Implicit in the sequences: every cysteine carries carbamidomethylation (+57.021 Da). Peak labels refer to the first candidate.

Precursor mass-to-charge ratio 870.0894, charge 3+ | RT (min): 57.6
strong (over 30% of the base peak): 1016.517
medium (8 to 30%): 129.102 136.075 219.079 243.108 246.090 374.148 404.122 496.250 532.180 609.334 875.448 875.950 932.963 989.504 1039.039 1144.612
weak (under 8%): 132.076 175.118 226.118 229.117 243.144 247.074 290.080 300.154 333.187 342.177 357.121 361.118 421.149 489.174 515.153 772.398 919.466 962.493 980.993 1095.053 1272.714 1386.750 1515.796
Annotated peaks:
immonium Y	136.075
y1	175.118
int(LD)	229.117
int(NQ)	243.108
int(NK)	243.144
int(MN)	246.090
b2	290.080
int(LDA)	300.154
y3	333.187
int(NQV)	342.177
int(MNQ)	374.148
b3	404.122
y4	496.250
b4-NH3	515.153
b4	532.180
y5	609.334
y6	772.398
y14++	875.448
y14++ 13C	875.950
y7	919.466
y15++	932.963
y16-NH3++	980.993
y16++	989.504
y8	1016.517
y17++	1039.039
y9	1144.612
y10	1272.714
y11	1386.750
y12	1515.796
Potential peptides:
- [Carbamyl]-DMNQVLDAYENKKPFYLYTGR: 99%
PTMs: carbamylation on the N-terminus
Monoisotopic mass: 2607.2428 Da
Precursor mass error: +1.4 ppm
From protein: Tryptophan--tRNA ligase, cytoplasmic (WARS1, P23381)
Position in protein: 142-162
Organism: Homo sapiens

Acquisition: The sample was obtained from Homo sapiens. Conditions of this sample: clinical group: histologically normal; time: fetal; material: testis; extract: basic reversed-phase peptide fractionation; method: basic reversed-phase fractionation, LTQ Orbitrap Elite; fraction: 26. Cleaved with trypsin. The experiment used HCD for fragmentation.